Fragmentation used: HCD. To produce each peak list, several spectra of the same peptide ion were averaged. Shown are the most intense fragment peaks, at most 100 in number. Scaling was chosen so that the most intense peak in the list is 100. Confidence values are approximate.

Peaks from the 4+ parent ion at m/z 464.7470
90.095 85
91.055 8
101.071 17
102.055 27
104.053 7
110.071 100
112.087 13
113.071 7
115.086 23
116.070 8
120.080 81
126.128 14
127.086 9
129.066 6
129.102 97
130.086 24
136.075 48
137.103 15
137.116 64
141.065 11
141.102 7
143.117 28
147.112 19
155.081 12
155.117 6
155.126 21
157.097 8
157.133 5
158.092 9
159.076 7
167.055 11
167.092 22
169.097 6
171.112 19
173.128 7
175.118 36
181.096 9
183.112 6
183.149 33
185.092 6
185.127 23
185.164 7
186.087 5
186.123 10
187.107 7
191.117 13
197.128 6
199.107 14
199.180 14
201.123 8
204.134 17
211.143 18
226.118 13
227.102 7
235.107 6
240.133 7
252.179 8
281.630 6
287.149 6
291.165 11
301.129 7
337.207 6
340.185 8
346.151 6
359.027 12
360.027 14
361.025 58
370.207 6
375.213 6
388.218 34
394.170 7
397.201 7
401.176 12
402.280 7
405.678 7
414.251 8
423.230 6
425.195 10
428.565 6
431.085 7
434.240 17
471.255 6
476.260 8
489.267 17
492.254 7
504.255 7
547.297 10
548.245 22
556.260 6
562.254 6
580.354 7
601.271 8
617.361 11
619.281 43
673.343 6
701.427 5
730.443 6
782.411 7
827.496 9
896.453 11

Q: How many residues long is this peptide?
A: The peptide is 17 residues long.

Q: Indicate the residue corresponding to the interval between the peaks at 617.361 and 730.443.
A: Taking the difference yields 113.082, in agreement with leucine or isoleucine (L/I), residue mass 113.084.

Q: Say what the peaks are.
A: 147.11 -> y1 +K; 204.13 -> y2 +G; 291.17 -> y3 +S; 388.22 -> y4 +P; 489.27 -> y5 +T; 617.36 -> y6 +K; 730.44 -> y7 +L; 827.50 -> y8 +P; 414.25 -> y8++; 375.21 -> b3 +AFR; 504.26 -> b4 +E; 619.28 -> b5 +D; 129.10 -> y1-H2O; 130.09 -> y1-NH3; 186.12 -> y2-H2O; 187.11 -> y2-NH3; 370.21 -> y4-H2O; 471.26 -> y5-H2O; 601.27 -> b5-H2O; 191.12 -> a2; 476.26 -> a4; 401.18 -> internal RED; 548.25 -> internal FRED; 101.07 -> immonium Q; 102.06 -> immonium E; 112.09 -> immonium R-NH3; 120.08 -> immonium F

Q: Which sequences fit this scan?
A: {"AFREDPQANPLKTPSGK": 0.99}

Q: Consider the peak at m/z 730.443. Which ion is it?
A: m/z 730.443 represents y7, namely the last 7 residues (LKTPSGK), charge 1+.